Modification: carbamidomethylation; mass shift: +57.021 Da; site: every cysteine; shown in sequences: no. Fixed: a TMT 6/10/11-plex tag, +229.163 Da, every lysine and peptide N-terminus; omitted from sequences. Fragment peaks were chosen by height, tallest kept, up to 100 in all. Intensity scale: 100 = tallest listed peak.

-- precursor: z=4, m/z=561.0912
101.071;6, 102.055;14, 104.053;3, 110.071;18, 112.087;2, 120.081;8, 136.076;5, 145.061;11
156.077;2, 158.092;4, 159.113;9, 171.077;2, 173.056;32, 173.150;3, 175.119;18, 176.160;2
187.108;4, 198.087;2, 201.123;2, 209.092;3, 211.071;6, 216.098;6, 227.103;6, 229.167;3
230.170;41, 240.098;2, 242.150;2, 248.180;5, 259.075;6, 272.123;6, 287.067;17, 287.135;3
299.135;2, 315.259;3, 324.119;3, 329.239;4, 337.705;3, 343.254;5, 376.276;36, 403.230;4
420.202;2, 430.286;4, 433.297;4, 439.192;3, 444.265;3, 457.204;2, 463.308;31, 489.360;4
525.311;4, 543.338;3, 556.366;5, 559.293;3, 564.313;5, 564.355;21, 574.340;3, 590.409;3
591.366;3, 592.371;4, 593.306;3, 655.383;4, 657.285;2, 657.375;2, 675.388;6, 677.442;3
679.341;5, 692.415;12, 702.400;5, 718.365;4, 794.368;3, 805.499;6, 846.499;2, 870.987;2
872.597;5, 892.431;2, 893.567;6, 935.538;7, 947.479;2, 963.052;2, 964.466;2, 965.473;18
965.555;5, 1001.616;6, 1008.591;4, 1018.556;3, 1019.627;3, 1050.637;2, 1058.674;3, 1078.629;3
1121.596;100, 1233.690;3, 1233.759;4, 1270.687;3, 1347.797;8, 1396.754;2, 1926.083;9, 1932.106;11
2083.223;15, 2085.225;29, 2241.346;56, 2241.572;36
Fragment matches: imm(F) at 120.081; intact tag at 230.170; a1+ at 315.259; b1+ at 343.254; y1+ at 376.276; b4+ at 872.597; y3+ at 893.567; y4+ at 1008.591; b7+ at 1233.759; y6+ at 1270.687; precursor+ at 2241.346
Candidates, best first:
#1 IKATVFDDCKK (strong)
Error: -0.8 ppm; Matched intensity: 21%; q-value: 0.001; From protein: Syntaxin-binding protein 3 (STXBP3, O00186); Position in protein: 18-28; Observed mass: 2240.336 Da; Order not shown by the fragments: K2-T4, F6-D7, C9-K10

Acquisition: Sample origin: Homo sapiens. The sample: material: esophageal biopsy; multiplexed: Barrett's esophagus, paired adjacent normal and non-Barrett's control biopsies. The proteins were cleaved with trypsin. Instrument used: Q Exactive HF-X. Charge deconvolution was applied to those fragments whose charge was readable.